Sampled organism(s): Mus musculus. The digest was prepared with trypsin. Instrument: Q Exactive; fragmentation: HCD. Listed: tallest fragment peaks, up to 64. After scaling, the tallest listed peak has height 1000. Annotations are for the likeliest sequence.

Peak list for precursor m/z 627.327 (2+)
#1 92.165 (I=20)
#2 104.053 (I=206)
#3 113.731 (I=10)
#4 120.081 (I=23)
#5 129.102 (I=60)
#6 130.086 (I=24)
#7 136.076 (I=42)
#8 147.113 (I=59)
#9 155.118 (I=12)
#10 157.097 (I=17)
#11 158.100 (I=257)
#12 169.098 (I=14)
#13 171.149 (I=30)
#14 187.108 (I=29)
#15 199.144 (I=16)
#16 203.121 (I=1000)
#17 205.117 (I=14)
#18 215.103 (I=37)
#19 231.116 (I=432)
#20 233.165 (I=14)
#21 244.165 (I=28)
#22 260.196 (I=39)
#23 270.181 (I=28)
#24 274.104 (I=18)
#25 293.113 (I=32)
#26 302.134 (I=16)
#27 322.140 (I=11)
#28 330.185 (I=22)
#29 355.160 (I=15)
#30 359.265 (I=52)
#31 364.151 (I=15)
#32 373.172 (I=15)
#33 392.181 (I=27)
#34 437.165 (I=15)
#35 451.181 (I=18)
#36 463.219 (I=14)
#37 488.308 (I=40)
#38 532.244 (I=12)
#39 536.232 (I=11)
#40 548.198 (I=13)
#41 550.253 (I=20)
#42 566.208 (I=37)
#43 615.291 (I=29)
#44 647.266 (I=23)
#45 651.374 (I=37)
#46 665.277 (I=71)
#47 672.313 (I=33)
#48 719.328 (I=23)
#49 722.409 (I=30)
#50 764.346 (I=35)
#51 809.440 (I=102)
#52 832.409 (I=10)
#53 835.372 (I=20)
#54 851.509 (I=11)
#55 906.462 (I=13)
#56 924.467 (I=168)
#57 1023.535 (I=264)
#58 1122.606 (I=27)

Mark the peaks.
{"147.113": "y1", "260.196": "y2", "359.265": "y3", "488.308": "y4", "651.374": "y5", "722.409": "y6", "809.440": "y7", "924.467": "y8", "1023.535": "y9", "1122.606": "y10", "231.116": "b2", "330.185": "b3", "532.244": "b5", "129.102": "y1-H2O", "130.086": "y1-NH3", "906.462": "y8-H2O", "203.121": "a2", "171.149": "int VV-CO", "187.108": "int VD-CO", "199.144": "int VV", "215.103": "int VD", "274.104": "int DSA", "293.113": "int YE", "302.134": "int VDS", "322.140": "int SAY", "364.151": "int AYE", "373.172": "int VDSA", "392.181": "int YEV", "437.165": "int DSAY", "451.181": "int SAYE", "463.219": "int AYEV", "104.053": "immonium M", "136.076": "immonium Y"}

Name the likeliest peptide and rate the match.
MVVDSAYEVIK
Posterior probability: 0.99
Not ruled out: n/a

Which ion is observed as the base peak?
The ion a2 accounts for m/z 203.121: the first 2 residues (MV), charge 1+, minus CO.

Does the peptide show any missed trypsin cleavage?
The peptide contains none.

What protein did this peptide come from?
L-lactate dehydrogenase B chain (Ldhb, P16125), residues 234 to 244.

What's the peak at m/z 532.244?
mz=532.244; ion=b5; description=the first 5 residues (MVVDS), charge 1+